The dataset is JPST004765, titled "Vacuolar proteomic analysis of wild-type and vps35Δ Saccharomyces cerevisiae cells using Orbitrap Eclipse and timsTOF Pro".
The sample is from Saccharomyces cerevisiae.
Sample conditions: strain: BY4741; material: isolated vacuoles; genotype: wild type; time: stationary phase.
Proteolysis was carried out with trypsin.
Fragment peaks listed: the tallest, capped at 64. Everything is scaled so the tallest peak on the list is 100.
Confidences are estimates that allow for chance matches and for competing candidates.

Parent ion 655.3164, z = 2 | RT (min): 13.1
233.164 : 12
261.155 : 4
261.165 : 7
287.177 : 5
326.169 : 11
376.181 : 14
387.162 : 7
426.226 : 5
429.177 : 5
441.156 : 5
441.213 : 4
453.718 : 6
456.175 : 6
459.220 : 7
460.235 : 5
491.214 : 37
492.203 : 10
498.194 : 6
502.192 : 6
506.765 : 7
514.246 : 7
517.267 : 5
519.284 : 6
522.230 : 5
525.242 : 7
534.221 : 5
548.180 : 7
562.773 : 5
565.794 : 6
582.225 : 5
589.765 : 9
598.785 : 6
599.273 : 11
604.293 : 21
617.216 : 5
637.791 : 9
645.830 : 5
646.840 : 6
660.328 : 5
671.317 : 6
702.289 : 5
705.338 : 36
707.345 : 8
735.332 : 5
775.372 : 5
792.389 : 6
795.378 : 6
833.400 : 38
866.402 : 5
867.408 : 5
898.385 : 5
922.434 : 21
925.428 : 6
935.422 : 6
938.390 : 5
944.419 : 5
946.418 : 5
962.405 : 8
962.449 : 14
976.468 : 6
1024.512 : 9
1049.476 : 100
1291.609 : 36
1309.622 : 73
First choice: LFSEQTLDDNK (near certain)
Mods: none
Formula: C56H88N14O22
Theoretical neutral mass: 1308.6198 Da
Precursor error: -1.2 ppm
Share of listed intensity explained: 53%
Backbone bonds with an ion: 9 of 10
Neutral mass: 1308.618 Da
Order not fixed by the main ion series: N10-K11
Peak labels:
233.164 : 12 a2
261.155 : 4 b2
261.165 : 7 ?
287.177 : 5 ?
326.169 : 11 ?
376.181 : 14 y3
387.162 : 7 ?
426.226 : 5 ?
429.177 : 5 ?
441.156 : 5 ?
441.213 : 4 ?
453.718 : 6 ?
456.175 : 6 ?
459.220 : 7 b4-H2O
460.235 : 5 ?
491.214 : 37 y4
492.203 : 10 ?
498.194 : 6 ?
502.192 : 6 ?
506.765 : 7 ?
514.246 : 7 ?
517.267 : 5 ?
519.284 : 6 ?
522.230 : 5 ?
525.242 : 7 y9++
534.221 : 5 ?
548.180 : 7 ?
562.773 : 5 ?
565.794 : 6 ?
582.225 : 5 ?
589.765 : 9 y10-H2O++
598.785 : 6 y10++
599.273 : 11 ?
604.293 : 21 y5
617.216 : 5 ?
637.791 : 9 ?
645.830 : 5 ?
646.840 : 6 ?
660.328 : 5 ?
671.317 : 6 ?
702.289 : 5 ?
705.338 : 36 y6
707.345 : 8 ?
735.332 : 5 ?
775.372 : 5 ?
792.389 : 6 ?
795.378 : 6 ?
833.400 : 38 y7
866.402 : 5 ?
867.408 : 5 ?
898.385 : 5 ?
922.434 : 21 ?
925.428 : 6 ?
935.422 : 6 ?
938.390 : 5 ?
944.419 : 5 y8-H2O
946.418 : 5 ?
962.405 : 8 ?
962.449 : 14 y8
976.468 : 6 ?
1024.512 : 9 ?
1049.476 : 100 b9
1291.609 : 36 ?
1309.622 : 73 p